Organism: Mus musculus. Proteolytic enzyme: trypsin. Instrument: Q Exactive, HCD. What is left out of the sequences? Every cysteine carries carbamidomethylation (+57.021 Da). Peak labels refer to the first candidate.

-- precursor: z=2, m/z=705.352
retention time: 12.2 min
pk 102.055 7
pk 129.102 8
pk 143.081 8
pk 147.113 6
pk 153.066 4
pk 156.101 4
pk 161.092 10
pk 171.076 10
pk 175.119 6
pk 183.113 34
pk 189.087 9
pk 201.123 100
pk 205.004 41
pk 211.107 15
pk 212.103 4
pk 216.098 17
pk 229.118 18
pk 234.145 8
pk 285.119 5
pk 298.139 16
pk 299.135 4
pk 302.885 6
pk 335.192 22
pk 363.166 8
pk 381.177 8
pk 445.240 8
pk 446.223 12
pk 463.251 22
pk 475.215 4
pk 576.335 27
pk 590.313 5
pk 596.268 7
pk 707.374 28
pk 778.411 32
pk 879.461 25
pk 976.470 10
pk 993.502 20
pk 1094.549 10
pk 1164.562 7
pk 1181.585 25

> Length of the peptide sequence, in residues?
13 residues.

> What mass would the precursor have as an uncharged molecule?
M = (m/z − 1.00728) × 2 = 1408.689 Da.

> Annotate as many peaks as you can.
147.113,y1 +K
234.145,y2 +S
335.192,y3 +T
463.251,y4 +Q
576.335,y5 +I
707.374,y6 +M
778.411,y7 +A
879.461,y8 +T
993.502,y9 +N
1094.549,y10 +T
1181.585,y11 +S
229.118,b2 +EV
129.102,y1-H2O
445.240,y4-H2O
446.223,y4-NH3
976.470,y9-NH3
1164.562,y11-NH3
211.107,b2-H2O
298.139,b3-H2O
102.055,a1
201.123,a2
161.092,int ST-CO
171.076,int ST-H2O
189.087,int ST
216.098,int TN

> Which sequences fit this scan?
EVSTNTAMIQTSK
Probability correct: 99%

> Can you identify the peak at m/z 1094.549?
m/z 1094.549: y10, the last 10 residues (TNTAMIQTSK), charge 1+.

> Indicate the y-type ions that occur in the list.
y1, y2, y3, y4, y5, y6, y7, y8, y9, y10 and y11.